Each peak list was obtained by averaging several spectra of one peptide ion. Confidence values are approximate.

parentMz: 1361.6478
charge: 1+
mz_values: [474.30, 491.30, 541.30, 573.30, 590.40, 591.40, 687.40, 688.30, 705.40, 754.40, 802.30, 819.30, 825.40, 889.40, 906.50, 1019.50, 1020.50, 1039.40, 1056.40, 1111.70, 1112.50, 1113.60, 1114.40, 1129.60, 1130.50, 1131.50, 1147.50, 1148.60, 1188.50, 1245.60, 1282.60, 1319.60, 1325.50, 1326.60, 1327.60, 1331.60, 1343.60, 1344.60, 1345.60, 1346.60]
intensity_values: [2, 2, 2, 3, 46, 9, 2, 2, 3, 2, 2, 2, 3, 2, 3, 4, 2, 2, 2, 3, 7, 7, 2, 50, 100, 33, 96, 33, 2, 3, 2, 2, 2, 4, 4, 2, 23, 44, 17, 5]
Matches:
- VDQLSNDVNAMR: 0.99
Modified residues: none
Theoretical neutral mass: 1360.6405 Da
Share of listed intensity explained: 84%
Protein's organism: Escherichia coli
Residues the ladder does not order: V1-D2, S5-N6, V8-R12
Annotated peaks: y5 (590.40), y5 13C (591.40), y6 (705.40), y8 (906.50), y9 (1019.50), y9 13C (1020.50), y10-H2O (1129.60), y10-NH3 (1130.50), y10-NH3 13C (1131.50), y10 (1147.50), y10 13C (1148.60), parent-H2O (1343.60), parent-NH3 (1344.60)

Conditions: Sample source (organism): Escherichia coli. Dissociation method: CID. The fragment scans are low resolution (about ±0.5 m/z).